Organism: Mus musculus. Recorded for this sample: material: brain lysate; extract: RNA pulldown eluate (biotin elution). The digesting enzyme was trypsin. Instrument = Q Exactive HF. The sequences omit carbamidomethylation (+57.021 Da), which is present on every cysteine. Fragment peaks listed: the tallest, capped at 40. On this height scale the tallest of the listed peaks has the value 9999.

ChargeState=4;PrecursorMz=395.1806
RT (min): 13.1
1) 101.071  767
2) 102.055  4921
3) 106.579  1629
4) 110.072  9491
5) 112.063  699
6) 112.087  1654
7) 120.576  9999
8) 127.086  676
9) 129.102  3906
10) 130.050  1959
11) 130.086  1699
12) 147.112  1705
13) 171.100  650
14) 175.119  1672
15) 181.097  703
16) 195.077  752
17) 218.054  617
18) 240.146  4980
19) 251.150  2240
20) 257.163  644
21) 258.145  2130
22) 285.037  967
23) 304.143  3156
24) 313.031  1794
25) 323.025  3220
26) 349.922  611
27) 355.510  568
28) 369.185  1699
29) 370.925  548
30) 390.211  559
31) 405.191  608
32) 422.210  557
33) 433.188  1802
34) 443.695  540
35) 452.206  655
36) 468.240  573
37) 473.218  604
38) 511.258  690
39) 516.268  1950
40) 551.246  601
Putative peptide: RM[+15.9949]EELHSQEM[+15.9949]QK (0.99)
Modifications: oxidation on M2 and oxidation on M10
Formula: C62H104N20O24S2
Protein: Splicing factor, proline- and glutamine-rich (Sfpq, Q8VIJ6)
Position in protein: 540-551
Order not fixed by the main ion series: R1-M2, E4-L5, H6-Q8, M10-Q11
Peaks accounted for: 147.112 = y1 +K; 422.210 = y3 +M[+15.9949]Q; 551.246 = y4 +E; 452.206 = y7++ +HSQ; 304.143 = b2 +RM[+15.9949]; 433.188 = b3 +E; 129.102 = y1-H2O; 130.086 = y1-NH3; 258.145 = y2-NH3; 443.695 = y7-NH3++; 240.146 = b2-CH4SO; 369.185 = b3-CH4SO; 405.191 = a3; 101.071 = imm Q; 102.055 = imm E; 110.072 = imm H; 112.087 = imm R-NH3